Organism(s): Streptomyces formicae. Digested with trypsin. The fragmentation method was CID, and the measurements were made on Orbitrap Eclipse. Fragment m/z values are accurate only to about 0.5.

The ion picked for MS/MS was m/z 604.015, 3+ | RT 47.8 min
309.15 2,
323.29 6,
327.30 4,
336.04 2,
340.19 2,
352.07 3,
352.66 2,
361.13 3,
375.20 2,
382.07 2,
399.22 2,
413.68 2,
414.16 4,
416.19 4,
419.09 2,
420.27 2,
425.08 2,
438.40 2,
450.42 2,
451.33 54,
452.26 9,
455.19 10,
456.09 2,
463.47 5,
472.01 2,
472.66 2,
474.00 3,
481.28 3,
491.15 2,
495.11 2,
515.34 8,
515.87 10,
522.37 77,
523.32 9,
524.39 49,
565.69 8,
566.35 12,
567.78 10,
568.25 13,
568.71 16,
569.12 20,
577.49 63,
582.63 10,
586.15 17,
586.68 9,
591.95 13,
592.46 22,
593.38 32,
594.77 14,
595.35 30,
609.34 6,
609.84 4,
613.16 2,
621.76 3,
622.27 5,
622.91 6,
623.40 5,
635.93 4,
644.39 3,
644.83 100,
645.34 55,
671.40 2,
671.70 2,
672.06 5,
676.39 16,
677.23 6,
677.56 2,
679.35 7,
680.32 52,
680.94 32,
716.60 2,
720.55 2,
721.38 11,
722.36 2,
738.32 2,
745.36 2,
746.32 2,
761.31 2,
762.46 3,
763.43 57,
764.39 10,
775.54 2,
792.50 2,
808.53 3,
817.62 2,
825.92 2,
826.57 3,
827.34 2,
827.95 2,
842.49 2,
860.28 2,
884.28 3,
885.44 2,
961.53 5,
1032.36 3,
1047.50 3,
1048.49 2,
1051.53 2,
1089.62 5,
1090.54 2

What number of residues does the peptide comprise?
A total of 13 residues.

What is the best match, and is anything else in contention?
1. (+304.21)-SGGGLSPTQQAAK(+304.21), probability 99%

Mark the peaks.
451.33 [y1] | 452.26 [y1 iso1] | 481.28 [b8^2] | 515.34 [y7-H2O^2] | 522.37 [y2] | 523.32 [y2 iso1] | 524.39 [y7^2] | 568.25 [y8^2] | 593.38 [y3] | 609.34 [b10^2] | 644.83 [b11^2] | 676.39 [b5] | 677.23 [b5 iso1] | 680.32 [b12^2] | 721.38 [y4] | 722.36 [y4 iso1] | 763.43 [b6] | 764.39 [b6 iso1] | 961.53 [b8] | 1089.62 [b9] | 1090.54 [b9 iso1]